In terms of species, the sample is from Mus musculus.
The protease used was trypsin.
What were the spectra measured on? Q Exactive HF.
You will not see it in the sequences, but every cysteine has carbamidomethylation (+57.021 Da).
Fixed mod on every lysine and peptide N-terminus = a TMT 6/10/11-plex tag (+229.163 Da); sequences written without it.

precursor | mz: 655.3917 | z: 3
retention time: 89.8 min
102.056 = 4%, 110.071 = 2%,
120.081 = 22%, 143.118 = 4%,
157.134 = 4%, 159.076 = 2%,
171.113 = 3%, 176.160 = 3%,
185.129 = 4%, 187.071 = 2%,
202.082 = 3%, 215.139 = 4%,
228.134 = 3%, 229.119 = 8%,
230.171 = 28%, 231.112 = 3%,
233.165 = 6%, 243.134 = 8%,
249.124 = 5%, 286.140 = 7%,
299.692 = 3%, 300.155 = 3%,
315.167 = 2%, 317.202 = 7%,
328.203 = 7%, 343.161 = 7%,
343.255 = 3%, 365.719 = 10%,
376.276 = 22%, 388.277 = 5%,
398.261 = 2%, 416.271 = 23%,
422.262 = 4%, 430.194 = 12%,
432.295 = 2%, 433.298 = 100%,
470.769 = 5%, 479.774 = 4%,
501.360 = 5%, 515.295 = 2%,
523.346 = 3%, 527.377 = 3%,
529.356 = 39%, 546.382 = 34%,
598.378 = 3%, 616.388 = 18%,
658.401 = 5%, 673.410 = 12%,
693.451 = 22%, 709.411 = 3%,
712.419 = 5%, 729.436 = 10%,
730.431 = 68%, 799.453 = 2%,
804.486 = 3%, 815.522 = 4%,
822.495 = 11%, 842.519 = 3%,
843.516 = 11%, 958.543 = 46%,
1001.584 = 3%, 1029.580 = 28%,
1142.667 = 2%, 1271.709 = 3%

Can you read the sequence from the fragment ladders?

The precursor m/z of 655.3917 at charge 3+ translates to a neutral mass of 1963.153 Da.

y series from the C-terminal end, starting value H2O + H+ (19.018):
y1 376.276: +357.258 = K(+229.16)
y2 433.298: +57.022 = G
y3 546.382: +113.084 = L/I
y4 693.451: +147.069 = F
y5 822.495: +129.044 = E
What remains between the final y ion and the whole peptide (MH+)? 1141.67 = an unassigned stretch

b ions read from the N-terminal end; the starting point is a proton (1.007):
b1 317.202: +316.195 = S with the terminal +229.16
b2 416.271: +99.069 = V
b3 529.356: +113.085 = L/I
b4 616.388: +87.032 = S
b5 673.410: +57.022 = G
b6 730.431: +57.021 = G
b7 843.516: +113.085 = L/I
b8 958.543: +115.027 = D
b9 1029.580: +71.037 = A
b10 1142.667: +113.087 = L/I
b11 1271.709: +129.042 = E

Sequence matched: SVISGGLDALEFIGK (theoretical mass 1963.140 Da). The mass differences alone cannot distinguish L from I.

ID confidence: near certain
Annotation: 376.28 [y_1] | 433.30 [y_2] | 546.38 [y_3] | 693.45 [y_4] | 822.50 [y_5] | 317.20 [b_1] | 416.27 [b_2] | 529.36 [b_3] | 616.39 [b_4] | 673.41 [b_5] | 730.43 [b_6] | 843.52 [b_7] | 958.54 [b_8] | 1029.58 [b_9] | 1142.67 [b_10] | 1271.71 [b_11] | 804.49 [y_5-H2O] | 398.26 [b_2-H2O] | 598.38 [b_4-H2O] | 712.42 [b_6-H2O] | 388.28 [a_2] | 501.36 [a_3] | 815.52 [a_7] | 1001.58 [a_9] | 143.12 [int GL-CO] | 157.13 [int AL-CO] | 159.08 [int DA-CO] | 171.11 [int GL] | 185.13 [int AL] | 187.07 [int DA] | 202.08 [int SGG] | 215.14 [int LE-CO] | 228.13 [int GGL] | 229.12 [int LD] | 243.13 [int LE] | 286.14 [int GLD] | 300.16 [int LDA] | 315.17 [int ISGG] | 343.16 [int GGLD] | 102.06 [immonium E] | 120.08 [immonium F] | 230.17 [tag ion]
Probable second peptide in the scan: LSVEALNSLTGEFK, charge 3, m/z 656.05; its peaks: 523.35 [y_2] | 658.40 [b_4] | 709.41 [y_4] | 729.44 [b_5] | 842.52 [b_6]